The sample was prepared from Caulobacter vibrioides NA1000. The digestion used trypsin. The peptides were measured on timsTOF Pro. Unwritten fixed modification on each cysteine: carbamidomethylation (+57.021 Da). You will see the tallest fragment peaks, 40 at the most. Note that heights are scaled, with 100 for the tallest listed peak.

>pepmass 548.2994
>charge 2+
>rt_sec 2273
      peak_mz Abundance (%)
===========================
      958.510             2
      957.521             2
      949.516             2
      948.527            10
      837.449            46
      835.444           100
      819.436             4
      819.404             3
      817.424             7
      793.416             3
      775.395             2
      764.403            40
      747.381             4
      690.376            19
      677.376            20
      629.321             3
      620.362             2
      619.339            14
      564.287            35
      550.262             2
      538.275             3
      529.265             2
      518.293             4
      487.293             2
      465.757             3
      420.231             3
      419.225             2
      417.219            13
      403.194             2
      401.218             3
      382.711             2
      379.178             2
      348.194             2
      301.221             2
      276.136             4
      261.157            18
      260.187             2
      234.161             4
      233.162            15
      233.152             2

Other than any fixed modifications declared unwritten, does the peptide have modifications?
Nope.

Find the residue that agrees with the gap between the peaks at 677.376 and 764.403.
The gap is 87.027, which matches serine (S), residue mass 87.032.

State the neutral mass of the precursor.
The calculation (m/z − 1.00728) × 2 returns 1094.584 Da.

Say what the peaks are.
417.219 [y3+]; 564.287 [y4+]; 677.376 [y5+]; 764.403 [y6+]; 382.711 [y6++]; 835.444 [y7+]; 948.527 [y8+]; 261.157 [b2+]; 419.225 [b4+]; 747.381 [y6-NH3+]; 817.424 [y7-H2O+]; 465.757 [y8-H2O++]; 401.218 [b4-H2O+]; 233.162 [a2+]; 276.136 [FQ internal]; 348.194 [SLF internal]

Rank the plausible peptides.
FIASLFQNR
Estimated probability: 0.99